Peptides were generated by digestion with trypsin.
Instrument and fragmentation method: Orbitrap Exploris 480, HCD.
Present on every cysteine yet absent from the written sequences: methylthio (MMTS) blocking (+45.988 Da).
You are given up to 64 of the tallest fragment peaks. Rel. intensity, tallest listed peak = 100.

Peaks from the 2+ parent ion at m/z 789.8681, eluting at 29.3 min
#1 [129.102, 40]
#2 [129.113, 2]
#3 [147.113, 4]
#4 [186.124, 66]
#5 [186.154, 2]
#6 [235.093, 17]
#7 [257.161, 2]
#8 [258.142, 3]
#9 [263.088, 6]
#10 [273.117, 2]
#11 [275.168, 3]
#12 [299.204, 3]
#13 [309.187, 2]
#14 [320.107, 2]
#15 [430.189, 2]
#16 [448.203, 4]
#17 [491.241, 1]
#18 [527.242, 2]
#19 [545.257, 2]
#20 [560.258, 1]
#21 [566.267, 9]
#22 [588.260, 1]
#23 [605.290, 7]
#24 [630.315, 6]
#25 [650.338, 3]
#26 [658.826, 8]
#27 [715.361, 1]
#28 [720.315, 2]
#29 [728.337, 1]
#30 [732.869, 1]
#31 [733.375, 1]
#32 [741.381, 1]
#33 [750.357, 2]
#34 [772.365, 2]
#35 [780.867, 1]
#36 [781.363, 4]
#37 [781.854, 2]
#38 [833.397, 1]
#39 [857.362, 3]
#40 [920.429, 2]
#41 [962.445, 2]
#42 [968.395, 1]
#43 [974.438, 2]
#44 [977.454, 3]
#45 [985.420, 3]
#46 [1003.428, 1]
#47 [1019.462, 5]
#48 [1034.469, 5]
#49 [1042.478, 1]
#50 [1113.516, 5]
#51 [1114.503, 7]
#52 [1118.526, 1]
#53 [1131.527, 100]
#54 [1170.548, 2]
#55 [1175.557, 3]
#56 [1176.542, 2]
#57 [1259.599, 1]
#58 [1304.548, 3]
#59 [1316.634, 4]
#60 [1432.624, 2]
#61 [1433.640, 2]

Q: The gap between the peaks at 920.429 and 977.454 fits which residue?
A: Gap 57.025: glycine (G), residue mass 57.021.

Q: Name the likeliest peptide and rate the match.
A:
#1 CIGKPGGSLDNSEQK 0.99

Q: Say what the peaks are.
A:
m/z 129.102: y1-H2O
m/z 147.113: y1
m/z 186.124: int(GK)
m/z 235.093: a2
m/z 257.161: y2-H2O
m/z 258.142: y2-NH3
m/z 263.088: b2
m/z 275.168: y2
m/z 299.204: int(IGK)
m/z 320.107: b3
m/z 430.189: b4-H2O
m/z 448.203: b4
m/z 491.241: y4
m/z 527.242: b5-H2O
m/z 545.257: b5
m/z 566.267: y11++
m/z 588.260: b12++
m/z 605.290: y5
m/z 630.315: y12++
m/z 658.826: y13++
m/z 715.361: y14++
m/z 720.315: y6
m/z 780.867: precursor-H2O++
m/z 781.363: precursor-NH3++
m/z 833.397: y7
m/z 920.429: y8
m/z 974.438: b10
m/z 977.454: y9
m/z 1034.469: y10
m/z 1113.516: y11-H2O
m/z 1114.503: y11-NH3
m/z 1131.527: y11
m/z 1259.599: y12
m/z 1304.548: b13
m/z 1316.634: y13
m/z 1432.624: b14

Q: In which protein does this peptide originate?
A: Mitochondrial import inner membrane translocase subunit Tim13 (Timm13, P62076), residues 50 to 64.